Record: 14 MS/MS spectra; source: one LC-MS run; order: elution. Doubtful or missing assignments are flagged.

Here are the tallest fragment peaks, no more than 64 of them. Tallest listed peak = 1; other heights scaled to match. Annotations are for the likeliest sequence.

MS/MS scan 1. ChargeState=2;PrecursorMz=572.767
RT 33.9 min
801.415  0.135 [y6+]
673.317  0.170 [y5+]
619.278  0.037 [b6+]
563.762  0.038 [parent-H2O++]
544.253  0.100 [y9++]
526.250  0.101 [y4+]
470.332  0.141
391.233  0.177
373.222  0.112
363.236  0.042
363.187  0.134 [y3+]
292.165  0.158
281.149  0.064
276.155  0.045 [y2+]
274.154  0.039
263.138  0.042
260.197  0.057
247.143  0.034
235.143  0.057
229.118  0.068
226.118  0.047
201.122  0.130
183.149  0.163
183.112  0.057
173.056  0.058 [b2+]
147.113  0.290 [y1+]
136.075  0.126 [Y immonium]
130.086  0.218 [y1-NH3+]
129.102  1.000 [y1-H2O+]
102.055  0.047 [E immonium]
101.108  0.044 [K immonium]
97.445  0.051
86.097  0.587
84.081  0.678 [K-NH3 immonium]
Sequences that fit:
1. GN(+0.98)GNKFYSEK, probability 98%

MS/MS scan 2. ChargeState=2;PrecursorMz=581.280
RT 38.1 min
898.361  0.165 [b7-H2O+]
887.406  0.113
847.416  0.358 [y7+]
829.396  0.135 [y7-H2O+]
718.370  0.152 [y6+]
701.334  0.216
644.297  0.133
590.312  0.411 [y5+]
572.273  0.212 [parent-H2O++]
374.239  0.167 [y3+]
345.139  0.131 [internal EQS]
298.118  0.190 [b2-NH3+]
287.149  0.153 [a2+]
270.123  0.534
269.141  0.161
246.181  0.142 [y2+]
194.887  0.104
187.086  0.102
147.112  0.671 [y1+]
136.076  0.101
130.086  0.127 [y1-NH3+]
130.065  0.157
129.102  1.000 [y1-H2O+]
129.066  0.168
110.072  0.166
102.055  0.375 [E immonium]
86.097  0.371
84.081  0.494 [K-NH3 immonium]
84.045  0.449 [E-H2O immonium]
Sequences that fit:
1. QWEQSEQVK, probability 99%

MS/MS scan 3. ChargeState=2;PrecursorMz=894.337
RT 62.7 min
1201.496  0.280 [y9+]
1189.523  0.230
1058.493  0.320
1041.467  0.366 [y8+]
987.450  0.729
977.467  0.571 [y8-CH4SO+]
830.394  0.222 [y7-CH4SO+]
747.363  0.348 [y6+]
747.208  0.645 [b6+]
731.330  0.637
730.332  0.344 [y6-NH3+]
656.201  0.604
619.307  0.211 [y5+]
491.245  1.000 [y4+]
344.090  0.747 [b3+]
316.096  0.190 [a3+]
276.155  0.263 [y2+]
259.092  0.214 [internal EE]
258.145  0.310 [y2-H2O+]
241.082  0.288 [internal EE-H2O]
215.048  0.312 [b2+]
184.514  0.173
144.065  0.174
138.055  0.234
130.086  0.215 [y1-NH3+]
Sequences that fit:
1. C(+39.99)AEENC(+57.02)FM(+15.99)QQSQEK, probability 75%

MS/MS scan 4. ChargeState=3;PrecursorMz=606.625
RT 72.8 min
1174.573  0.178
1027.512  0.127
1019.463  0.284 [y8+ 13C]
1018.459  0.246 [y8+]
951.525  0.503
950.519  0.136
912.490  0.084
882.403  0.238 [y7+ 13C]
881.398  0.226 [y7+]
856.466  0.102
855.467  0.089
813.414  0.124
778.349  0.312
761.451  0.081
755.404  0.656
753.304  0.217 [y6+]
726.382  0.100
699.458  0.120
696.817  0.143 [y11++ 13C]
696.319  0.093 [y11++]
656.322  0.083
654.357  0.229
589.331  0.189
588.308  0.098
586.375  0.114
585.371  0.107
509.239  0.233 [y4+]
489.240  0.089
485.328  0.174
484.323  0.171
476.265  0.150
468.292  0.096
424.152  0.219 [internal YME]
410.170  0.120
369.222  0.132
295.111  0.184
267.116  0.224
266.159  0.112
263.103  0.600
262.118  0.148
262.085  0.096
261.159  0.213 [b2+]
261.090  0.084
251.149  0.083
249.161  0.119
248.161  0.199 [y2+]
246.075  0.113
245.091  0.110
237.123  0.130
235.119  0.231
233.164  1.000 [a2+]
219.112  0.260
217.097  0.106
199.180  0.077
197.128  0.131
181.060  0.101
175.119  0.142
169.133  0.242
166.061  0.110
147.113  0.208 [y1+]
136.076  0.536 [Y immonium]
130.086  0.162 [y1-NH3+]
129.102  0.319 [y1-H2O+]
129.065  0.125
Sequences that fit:
1. FLYMEIHKEDTC(+57.02)TK picked at isotope +3, probability 99%

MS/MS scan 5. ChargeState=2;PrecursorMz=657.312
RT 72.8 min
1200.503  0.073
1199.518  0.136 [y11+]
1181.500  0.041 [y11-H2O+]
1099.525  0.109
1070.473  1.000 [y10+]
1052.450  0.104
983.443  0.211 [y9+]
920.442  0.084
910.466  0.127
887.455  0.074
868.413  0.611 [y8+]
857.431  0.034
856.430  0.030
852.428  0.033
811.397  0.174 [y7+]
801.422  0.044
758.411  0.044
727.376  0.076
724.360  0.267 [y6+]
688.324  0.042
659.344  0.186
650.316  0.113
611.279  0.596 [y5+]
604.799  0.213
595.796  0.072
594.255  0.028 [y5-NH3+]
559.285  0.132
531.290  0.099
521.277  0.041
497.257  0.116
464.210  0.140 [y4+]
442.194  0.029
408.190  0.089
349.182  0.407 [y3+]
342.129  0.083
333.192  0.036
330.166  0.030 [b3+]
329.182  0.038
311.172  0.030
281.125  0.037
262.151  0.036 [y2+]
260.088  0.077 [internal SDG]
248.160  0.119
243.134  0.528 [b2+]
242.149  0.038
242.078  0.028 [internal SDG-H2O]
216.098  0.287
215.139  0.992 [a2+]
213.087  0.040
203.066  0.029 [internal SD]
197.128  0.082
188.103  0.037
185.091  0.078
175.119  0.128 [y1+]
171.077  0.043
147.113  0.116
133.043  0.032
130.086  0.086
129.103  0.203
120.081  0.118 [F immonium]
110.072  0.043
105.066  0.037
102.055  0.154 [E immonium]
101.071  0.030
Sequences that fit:
1. LESDGSIFDSSR picked at isotope +1, probability 90%

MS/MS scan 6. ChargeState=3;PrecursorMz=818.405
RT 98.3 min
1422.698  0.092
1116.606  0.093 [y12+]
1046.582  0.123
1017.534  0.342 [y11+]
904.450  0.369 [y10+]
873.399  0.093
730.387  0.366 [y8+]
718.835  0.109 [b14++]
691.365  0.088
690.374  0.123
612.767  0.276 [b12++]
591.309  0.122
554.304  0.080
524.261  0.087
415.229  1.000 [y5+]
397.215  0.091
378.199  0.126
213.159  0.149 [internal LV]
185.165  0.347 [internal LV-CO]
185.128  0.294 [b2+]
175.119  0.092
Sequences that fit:
1. LATDADGDGRHDLVISSPFAPGGGK, probability 90%

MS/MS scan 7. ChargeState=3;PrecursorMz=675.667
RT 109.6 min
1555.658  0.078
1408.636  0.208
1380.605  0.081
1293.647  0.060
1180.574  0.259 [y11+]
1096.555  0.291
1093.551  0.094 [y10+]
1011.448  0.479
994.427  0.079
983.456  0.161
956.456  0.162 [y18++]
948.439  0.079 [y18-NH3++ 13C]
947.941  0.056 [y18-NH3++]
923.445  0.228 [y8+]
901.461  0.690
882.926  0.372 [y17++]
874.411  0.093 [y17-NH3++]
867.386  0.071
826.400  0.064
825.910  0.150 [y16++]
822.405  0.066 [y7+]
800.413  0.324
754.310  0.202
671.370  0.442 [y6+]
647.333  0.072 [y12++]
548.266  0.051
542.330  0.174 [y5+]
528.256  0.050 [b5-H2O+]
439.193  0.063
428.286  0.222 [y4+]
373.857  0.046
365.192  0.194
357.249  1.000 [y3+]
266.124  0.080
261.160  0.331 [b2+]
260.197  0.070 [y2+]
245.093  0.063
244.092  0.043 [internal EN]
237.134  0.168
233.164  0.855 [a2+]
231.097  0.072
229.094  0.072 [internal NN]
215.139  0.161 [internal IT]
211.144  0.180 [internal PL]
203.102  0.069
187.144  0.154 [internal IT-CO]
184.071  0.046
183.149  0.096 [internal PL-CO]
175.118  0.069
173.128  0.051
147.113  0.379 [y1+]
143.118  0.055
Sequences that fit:
1. IFNNGADLSGITEENAPLK plus a sodium ion in place of a proton (+21.982 Da), site not determined, probability 90%

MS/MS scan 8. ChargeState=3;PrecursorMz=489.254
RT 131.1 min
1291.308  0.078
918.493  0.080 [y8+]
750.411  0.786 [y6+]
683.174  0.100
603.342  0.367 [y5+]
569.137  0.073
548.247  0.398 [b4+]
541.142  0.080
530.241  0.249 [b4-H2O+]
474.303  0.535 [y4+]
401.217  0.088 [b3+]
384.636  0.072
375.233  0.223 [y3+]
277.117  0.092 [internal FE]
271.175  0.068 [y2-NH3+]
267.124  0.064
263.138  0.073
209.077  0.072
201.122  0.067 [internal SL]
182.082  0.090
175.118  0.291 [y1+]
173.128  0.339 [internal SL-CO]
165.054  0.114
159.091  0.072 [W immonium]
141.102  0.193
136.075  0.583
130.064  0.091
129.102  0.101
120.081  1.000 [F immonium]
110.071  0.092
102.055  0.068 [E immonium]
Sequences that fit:
1. LWTM(+15.99)PAFEVSLR, probability 95%
2. LW(+15.99)TMPAFEVSLR, probability 5%

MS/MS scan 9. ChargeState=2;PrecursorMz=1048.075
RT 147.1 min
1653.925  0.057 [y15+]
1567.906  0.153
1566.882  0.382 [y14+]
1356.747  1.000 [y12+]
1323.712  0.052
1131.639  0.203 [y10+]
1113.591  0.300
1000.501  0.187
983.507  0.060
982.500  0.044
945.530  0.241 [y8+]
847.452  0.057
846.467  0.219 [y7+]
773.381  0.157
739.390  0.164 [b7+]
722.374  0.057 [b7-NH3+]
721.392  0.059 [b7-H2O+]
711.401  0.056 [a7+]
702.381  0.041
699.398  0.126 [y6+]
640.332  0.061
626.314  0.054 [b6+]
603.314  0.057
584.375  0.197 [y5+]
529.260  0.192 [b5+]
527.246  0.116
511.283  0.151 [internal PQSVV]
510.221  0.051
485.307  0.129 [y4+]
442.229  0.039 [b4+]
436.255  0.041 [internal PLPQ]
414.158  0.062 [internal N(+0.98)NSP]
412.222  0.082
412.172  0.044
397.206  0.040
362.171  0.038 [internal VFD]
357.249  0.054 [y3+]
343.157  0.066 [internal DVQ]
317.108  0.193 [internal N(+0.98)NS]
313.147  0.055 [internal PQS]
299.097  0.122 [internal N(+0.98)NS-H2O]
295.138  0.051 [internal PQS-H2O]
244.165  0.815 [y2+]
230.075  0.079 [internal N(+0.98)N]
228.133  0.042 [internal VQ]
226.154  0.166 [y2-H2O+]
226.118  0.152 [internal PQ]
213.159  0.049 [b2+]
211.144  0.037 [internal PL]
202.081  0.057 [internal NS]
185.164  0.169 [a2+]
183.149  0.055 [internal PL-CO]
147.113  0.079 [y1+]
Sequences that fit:
1. LVN(+0.98)NSPLPQSVVFDVQIPK, probability 65%
2. LVNN(+0.98)SPLPQSVVFDVQIPK, probability 30%

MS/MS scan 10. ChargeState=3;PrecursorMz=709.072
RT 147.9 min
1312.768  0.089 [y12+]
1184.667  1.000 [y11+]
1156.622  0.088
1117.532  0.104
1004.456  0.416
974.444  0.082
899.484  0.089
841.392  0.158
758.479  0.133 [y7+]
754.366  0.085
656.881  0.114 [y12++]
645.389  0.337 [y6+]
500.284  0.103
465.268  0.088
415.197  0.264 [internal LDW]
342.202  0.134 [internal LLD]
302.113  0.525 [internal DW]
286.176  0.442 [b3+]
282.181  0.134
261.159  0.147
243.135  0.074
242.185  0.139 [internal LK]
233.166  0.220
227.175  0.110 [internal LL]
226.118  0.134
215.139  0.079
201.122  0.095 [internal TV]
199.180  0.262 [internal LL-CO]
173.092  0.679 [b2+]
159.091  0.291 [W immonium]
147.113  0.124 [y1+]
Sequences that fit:
1. TALLDWLKPNSQLGIQTVK, probability 90%

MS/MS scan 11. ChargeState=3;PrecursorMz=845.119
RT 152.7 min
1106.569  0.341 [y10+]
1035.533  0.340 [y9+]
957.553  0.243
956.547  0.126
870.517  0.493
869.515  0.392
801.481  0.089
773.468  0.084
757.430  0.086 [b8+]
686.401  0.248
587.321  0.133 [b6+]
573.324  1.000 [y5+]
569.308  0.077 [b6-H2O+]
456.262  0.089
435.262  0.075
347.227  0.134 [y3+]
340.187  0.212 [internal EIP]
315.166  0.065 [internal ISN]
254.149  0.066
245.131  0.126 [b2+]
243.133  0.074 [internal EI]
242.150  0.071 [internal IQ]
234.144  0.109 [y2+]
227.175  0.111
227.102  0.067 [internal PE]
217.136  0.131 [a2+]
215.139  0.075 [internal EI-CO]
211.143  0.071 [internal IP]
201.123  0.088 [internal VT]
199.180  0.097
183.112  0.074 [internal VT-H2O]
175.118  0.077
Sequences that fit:
1. LMVTAAVAGGISNIQAGYEIPELSK picked at isotope +1, probability 90%

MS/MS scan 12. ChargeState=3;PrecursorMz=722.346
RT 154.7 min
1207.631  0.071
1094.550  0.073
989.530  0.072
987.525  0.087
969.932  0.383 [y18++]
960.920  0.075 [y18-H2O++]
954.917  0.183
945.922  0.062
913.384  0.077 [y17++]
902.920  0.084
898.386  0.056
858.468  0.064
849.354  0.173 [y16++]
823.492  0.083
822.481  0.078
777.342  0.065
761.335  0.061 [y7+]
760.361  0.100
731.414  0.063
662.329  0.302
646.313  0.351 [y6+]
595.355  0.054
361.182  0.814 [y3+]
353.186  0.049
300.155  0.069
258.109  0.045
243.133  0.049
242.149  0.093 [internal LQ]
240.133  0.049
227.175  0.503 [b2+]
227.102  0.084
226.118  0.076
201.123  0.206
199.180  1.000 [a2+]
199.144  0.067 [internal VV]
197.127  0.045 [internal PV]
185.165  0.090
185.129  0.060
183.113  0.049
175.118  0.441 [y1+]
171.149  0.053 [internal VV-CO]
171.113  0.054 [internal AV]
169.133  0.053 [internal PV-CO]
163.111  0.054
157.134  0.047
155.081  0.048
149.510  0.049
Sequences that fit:
1. IILQGSPVVQMAEDAVDGER with a calcium ion in place of two protons (+37.947 Da); the site is not settled, probability 40%

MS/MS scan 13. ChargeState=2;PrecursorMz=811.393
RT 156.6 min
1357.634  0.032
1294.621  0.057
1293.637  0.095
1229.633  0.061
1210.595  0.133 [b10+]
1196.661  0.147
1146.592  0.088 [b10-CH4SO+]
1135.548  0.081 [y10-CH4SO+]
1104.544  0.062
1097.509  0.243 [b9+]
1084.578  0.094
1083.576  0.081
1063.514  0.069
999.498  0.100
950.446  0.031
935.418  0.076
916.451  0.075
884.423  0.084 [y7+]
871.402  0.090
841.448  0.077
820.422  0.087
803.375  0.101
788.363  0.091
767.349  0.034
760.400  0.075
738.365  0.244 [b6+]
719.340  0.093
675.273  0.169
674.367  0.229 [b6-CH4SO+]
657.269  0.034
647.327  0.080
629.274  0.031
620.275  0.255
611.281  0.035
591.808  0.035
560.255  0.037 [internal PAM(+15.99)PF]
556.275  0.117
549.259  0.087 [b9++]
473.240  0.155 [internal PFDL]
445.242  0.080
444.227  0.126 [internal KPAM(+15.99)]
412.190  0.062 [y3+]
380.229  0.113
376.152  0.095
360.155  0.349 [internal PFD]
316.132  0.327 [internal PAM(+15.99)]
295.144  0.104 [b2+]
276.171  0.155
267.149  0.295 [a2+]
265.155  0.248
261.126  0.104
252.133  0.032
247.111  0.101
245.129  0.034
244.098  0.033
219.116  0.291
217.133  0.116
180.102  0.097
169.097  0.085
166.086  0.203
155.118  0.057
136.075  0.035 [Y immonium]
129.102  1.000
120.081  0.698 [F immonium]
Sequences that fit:
1. FFKPAM(+15.99)PFDLMVY, probability 45%

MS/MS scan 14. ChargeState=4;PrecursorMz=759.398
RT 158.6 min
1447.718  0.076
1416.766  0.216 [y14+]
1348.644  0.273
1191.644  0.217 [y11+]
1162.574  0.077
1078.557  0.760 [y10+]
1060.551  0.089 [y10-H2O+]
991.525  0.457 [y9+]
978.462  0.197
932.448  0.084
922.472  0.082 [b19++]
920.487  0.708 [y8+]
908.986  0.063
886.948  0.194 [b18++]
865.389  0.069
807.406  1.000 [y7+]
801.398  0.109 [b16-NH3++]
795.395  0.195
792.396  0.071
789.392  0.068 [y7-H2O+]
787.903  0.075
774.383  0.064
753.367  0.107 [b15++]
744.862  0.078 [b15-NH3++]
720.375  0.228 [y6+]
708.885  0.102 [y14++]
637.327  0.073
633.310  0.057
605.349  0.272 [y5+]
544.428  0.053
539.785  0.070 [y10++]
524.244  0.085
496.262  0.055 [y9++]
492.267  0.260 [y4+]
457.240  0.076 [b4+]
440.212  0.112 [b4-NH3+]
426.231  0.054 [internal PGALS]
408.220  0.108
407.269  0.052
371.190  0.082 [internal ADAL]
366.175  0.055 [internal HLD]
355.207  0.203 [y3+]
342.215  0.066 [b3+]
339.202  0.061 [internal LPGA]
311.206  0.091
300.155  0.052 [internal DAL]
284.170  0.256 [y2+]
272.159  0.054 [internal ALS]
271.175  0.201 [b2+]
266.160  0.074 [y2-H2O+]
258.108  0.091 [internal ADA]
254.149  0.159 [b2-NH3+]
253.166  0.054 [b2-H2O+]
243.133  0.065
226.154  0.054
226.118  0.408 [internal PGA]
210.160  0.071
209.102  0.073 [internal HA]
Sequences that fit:
1. (+43.01)-KVADALANAAGHLDDLPGALSALSDLHAHK, probability 90%

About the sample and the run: Protease for the digest: trypsin. Spectra from Q Exactive Plus.